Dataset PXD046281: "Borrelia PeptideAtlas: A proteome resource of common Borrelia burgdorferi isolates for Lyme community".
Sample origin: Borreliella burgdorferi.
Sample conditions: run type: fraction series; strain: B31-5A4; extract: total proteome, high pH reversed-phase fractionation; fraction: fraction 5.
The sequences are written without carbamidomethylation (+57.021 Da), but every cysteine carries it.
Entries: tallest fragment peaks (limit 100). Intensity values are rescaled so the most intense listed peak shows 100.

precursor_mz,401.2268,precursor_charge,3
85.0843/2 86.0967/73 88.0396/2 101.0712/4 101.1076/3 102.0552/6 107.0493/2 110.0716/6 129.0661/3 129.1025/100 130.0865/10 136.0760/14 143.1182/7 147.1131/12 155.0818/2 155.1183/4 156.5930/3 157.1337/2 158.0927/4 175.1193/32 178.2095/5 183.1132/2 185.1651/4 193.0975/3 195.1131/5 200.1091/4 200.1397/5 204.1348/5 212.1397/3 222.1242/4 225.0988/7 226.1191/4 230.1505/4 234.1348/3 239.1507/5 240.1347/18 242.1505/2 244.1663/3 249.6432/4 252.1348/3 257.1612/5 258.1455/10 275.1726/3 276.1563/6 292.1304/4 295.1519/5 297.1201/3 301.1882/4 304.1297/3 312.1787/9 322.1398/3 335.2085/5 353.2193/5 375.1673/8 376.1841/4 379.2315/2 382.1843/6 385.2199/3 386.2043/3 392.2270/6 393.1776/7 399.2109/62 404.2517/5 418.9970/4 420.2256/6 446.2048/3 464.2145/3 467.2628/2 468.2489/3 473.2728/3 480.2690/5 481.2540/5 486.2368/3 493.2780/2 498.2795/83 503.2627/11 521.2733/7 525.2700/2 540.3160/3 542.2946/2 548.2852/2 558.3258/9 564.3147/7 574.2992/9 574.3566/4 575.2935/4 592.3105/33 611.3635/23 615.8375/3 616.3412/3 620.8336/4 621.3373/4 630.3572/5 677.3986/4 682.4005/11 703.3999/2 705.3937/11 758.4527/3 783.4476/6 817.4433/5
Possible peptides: no reliable match
Neutral mass: 1200.659 Da